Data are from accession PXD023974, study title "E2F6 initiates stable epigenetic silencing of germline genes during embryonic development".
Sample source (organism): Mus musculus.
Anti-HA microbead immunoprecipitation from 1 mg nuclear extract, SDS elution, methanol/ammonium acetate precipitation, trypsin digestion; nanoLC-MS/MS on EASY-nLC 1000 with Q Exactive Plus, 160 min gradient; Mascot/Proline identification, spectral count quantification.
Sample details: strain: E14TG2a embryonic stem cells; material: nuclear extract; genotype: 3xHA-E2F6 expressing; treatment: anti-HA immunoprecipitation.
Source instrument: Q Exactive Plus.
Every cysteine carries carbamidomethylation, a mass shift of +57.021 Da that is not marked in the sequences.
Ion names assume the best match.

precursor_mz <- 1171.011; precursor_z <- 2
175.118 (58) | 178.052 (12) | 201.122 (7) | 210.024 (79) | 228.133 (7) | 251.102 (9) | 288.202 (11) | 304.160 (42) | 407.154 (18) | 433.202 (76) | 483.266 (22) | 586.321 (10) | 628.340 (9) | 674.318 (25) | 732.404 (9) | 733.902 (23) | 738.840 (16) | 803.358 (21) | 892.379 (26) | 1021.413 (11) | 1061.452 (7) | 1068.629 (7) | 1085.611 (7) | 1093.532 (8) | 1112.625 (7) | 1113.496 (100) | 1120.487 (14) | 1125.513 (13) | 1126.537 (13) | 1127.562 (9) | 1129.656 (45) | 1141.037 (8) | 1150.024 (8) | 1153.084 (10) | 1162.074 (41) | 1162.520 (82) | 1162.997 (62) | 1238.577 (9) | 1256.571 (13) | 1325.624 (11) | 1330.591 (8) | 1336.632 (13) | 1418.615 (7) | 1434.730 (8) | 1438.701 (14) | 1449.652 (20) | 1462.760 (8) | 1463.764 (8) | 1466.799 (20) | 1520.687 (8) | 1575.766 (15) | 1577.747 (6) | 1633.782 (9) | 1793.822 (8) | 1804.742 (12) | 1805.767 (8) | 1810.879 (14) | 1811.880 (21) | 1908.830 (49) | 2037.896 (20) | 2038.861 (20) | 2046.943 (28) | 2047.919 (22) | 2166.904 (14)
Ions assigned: 175.12 y1 +R; 304.16 y2 +E; 433.20 y3 +E; 892.38 y7; 1021.41 y8 +E; 1120.49 y9 +V; 674.32 y11²⁺ +AR; 738.84 y12²⁺ +E; 803.36 y13²⁺ +E; 1113.50 y18²⁺; 407.15 b3 +DYQ; 1449.65 b12; 1520.69 b13 +A; 1633.78 b14 +L; 1908.83 b16 +CD; 2166.90 b18 +EE; 1330.59 y11-NH3; 1804.74 y15-NH3; 251.10 a2; 201.12 internal LS; 1805.77 y15-NH3 iso1
Top hit: DYQLSEEEARVEALCDEER
Chance of being right: 99%
Monoisotopic mass: 2340.0176 Da; Bond coverage: 13 of 18; Protein match: Splicing factor, suppressor of white-apricot homolog (Sfswap, Q3USH5); Organism: Mus musculus